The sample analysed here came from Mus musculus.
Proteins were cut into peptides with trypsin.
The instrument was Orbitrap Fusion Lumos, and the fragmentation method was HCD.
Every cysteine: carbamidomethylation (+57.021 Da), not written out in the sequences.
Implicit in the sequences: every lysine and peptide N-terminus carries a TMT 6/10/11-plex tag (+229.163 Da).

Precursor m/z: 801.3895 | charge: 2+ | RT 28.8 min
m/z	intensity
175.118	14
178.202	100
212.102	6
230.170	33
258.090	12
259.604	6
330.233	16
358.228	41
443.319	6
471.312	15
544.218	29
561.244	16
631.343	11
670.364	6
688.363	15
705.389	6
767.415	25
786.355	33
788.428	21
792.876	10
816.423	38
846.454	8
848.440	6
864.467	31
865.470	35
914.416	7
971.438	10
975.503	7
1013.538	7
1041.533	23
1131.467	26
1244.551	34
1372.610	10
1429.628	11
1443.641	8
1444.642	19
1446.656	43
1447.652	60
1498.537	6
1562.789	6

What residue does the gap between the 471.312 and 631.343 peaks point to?
Gap 160.031: cysteine (C) with carbamidomethylation, residue mass 160.031.

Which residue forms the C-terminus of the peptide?
The residue is arginine (R).

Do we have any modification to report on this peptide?
No reportable modification.

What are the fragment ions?
y1 +R (175.118), y4 +PCE (561.244), y6 +PQ (786.355), y7 +Q (914.416), y8 +G (971.438), y9 +C (1131.467), y10 +I (1244.551), b1 +Q (358.228), b2 +I (471.312), b3 +C (631.343), b4 +G (688.363), b5 +Q (816.423), b7 +PQ (1041.533), y4-NH3 (544.218), a1 (330.233), a2 (443.319), a5 (788.428), a7 (1013.538), p-NH3^2+ (792.876), int PC (258.090), cleaved tag (230.170)

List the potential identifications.
QICGQPQPCER (secure, 99%)